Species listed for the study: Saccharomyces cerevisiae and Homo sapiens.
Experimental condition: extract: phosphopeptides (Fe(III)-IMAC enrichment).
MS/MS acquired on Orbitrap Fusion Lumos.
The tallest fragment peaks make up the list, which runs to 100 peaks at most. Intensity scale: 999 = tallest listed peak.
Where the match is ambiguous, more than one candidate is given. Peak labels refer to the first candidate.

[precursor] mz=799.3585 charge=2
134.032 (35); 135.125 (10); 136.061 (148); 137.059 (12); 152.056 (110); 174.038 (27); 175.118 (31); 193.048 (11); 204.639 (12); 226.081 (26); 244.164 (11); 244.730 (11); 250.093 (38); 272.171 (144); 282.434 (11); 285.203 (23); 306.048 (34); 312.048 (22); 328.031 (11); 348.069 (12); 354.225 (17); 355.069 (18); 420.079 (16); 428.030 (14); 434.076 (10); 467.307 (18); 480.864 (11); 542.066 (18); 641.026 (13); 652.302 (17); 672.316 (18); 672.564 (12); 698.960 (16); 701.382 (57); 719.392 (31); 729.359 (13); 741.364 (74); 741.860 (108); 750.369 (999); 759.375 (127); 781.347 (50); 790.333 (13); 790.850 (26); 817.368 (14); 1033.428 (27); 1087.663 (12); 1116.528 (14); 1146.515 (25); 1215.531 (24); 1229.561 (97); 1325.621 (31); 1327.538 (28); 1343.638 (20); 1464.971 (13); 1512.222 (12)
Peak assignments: [(175.118, "y1"), (652.302, "y5"), (781.347, "y6"), (1146.515, "y9"), (285.203, "b2"), (817.368, "b6"), (1215.531, "y10-H3PO4"), (1343.638, "y11-H3PO4"), (672.316, "y11-H3PO4 2+"), (354.225, "b3-H3PO4"), (467.307, "b4-H3PO4"), (719.392, "b6-H3PO4"), (1325.621, "b11-H3PO4"), (750.369, "prec-H3PO4 2+"), (790.850, "prec-NH3 2+")]
Peptide: RKS(+79.97)IHDESNFER
Confidence: 0.99
Elemental formula: C63H101N22O25P
Intensity explained: 49%
Bond coverage: 5 of 11